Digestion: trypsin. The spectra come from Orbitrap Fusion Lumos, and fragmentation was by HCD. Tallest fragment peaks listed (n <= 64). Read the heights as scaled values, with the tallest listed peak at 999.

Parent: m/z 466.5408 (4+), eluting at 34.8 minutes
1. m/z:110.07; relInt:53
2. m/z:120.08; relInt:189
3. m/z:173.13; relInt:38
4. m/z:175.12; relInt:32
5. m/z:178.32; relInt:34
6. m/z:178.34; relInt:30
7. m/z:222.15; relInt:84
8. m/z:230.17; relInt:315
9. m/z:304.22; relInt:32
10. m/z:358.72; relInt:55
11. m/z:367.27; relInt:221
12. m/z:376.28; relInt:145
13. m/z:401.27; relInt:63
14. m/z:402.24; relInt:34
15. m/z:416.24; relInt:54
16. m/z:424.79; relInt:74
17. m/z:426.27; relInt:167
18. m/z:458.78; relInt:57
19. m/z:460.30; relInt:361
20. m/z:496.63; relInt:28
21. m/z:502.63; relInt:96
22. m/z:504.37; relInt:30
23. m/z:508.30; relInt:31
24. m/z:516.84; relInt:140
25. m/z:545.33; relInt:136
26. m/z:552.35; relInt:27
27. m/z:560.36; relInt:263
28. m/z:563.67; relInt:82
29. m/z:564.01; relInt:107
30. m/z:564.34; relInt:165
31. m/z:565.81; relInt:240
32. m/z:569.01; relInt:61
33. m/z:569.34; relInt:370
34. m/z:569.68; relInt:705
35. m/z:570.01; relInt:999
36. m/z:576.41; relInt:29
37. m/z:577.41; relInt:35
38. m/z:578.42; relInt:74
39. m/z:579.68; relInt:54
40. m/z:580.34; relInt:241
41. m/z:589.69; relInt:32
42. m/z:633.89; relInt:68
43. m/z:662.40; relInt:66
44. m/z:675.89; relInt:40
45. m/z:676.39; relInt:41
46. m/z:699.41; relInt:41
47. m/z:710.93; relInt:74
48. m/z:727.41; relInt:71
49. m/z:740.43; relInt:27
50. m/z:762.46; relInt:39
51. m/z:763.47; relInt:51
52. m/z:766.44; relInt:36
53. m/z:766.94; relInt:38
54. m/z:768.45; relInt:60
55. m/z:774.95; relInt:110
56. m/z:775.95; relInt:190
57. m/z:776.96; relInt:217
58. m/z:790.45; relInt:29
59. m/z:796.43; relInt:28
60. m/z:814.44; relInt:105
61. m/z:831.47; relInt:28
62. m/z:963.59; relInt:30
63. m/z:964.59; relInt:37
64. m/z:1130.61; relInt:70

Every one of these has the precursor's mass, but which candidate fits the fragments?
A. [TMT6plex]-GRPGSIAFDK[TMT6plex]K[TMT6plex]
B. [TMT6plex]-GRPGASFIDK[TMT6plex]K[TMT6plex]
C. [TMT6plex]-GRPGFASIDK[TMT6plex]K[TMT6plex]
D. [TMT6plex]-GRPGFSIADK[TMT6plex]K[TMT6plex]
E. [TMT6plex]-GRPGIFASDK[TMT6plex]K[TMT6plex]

D, peptide [TMT6plex]-GRPGFSIADK[TMT6plex]K[TMT6plex].

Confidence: 0.99
Matched peaks:
mz,ion
120.08,Imm-F
222.15,b_2 2+
230.17,cleaved tag
367.27,y_2 2+
376.28,y_1
416.24,b_6 2+
424.79,y_3 2+
426.27,b_2-NH3
460.30,y_4 2+
496.63,b_10 3+
508.30,b_8 2+
516.84,y_5 2+
560.36,y_6 2+
565.81,b_9 2+
580.34,b_4-NH3
633.89,y_7 2+
662.40,y_8 2+
710.93,y_9 2+
727.41,b_5-NH3
814.44,b_6-NH3
831.47,b_6
1130.61,b_9